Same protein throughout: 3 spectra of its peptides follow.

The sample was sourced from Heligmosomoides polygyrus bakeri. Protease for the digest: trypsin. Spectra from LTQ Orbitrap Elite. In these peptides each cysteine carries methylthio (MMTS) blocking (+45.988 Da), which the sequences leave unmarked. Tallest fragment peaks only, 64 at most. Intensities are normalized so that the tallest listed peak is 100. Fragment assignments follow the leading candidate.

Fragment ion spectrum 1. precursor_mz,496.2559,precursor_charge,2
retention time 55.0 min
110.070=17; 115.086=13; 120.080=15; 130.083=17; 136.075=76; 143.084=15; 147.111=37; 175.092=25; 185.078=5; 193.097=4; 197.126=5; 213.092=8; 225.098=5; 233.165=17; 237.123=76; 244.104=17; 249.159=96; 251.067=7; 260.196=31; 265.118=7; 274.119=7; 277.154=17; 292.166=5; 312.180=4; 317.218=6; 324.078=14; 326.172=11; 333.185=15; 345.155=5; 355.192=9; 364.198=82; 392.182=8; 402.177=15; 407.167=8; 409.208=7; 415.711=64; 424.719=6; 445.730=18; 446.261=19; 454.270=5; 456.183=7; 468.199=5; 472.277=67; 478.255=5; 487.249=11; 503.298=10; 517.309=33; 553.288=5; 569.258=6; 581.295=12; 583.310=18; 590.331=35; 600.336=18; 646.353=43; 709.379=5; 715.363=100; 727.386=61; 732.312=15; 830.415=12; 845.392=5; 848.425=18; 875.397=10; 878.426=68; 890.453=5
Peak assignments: 147.11 = y1 +K; 260.20 = y2 +I; 317.22 = y3 +G; 503.30 = y4 +W; 590.33 = y5 +S; 727.39 = y6 +H; 364.20 = y6²⁺; 890.45 = y7 +Y; 445.73 = y7²⁺; 265.12 = b2 +TY; 402.18 = b3 +H; 732.31 = b6 +SWG; 845.39 = b7 +I; 709.38 = y6-H2O; 355.19 = y6-H2O²⁺; 237.12 = a2; 487.25 = precursor-H2O²⁺; 468.20 = internal HSWG; 110.07 = imm(H); 136.08 = imm(Y)
Sequence: TYHSWGIK (0.90)

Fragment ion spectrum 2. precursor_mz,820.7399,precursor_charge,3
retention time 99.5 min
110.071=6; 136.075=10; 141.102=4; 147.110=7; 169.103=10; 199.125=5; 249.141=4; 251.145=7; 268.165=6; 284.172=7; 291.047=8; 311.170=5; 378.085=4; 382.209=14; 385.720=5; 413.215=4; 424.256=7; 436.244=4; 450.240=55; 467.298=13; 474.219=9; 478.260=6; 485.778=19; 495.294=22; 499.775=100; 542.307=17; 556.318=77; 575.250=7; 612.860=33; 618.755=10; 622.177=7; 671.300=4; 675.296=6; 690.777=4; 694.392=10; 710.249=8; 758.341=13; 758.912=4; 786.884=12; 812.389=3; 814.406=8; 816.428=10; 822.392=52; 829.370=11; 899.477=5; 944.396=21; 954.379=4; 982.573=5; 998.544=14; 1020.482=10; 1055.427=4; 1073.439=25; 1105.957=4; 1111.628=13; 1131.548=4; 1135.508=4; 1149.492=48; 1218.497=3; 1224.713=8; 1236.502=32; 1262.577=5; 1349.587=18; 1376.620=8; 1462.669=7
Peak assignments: 284.17 = y2 +HK; 413.22 = y3 +E; 671.30 = y5 +EE; 829.37 = y7 +AS; 944.40 = y8 +D; 1073.44 = y9 +E; 1236.50 = y10 +Y; 618.76 = y10²⁺; 1349.59 = y11 +L; 675.30 = y11²⁺; 1462.67 = y12 +I; 1131.55 = y19²⁺; 385.72 = b7²⁺; 899.48 = b8 +E; 450.24 = b8²⁺; 998.54 = b9 +V; 499.78 = b9²⁺; 1111.63 = b10 +I; 556.32 = b10²⁺; 1224.71 = b11 +L; 612.86 = b11²⁺; 694.39 = b12²⁺ +Y; 758.91 = b13²⁺ +E; 816.43 = b14²⁺ +D; 1055.43 = y9-H2O; 1218.50 = y10-H2O; 110.07 = imm(H); 136.08 = imm(Y)
Sequence: TPAHLLHEVILYEDASEEEHK (0.99)

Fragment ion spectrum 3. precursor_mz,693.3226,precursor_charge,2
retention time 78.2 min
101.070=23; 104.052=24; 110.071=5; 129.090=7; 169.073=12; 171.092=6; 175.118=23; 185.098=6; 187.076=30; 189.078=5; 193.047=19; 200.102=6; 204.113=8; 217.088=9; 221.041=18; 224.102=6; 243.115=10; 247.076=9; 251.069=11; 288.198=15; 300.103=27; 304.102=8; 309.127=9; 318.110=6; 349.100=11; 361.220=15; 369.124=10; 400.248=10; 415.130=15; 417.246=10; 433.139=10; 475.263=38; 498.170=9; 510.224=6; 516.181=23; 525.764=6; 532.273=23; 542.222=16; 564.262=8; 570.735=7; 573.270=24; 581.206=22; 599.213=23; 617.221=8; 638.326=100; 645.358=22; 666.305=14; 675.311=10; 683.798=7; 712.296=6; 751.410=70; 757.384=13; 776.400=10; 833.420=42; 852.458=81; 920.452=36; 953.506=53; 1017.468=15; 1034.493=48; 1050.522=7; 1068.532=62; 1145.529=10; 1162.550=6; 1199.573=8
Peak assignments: 175.12 = y1 +R; 361.22 = y3 +SV; 475.26 = y4 +N; 638.33 = y5 +Y; 751.41 = y6 +L; 852.46 = y7 +T; 953.51 = y8 +T; 1068.53 = y9 +D; 1199.57 = y10 +M; 318.11 = b3 +EGM; 433.14 = b4 +D; 1050.52 = y9-H2O; 525.76 = y9-H2O²⁺; 300.10 = b3-H2O; 415.13 = b4-H2O; 516.18 = b5-H2O; 617.22 = b6-H2O; 247.08 = internal MD; 104.05 = imm(M)
Sequence: EGMDTTLYNSVR (0.99)
Likely interfering peptide: CAQNSGMIDELR, 2+, precursor 691.80. Ions: 221.04 = b2; 349.10 = b3; 417.25 = y3; 532.27 = y4; 645.36 = y5; 776.40 = y6; 833.42 = y7; 920.45 = y8; 1034.49 = y9; 1162.55 = y10

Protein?
Glyco_trans_2-like domain-containing protein (HPBE_LOCUS19325, A0A183GB74).

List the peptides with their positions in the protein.
TYHSWGIK (14-21), TPAHLLHEVILYEDASEEEHK (83-103), EGMDTTLYNSVR (297-308).

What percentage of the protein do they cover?
11% of the sequence (41 out of 374 residues).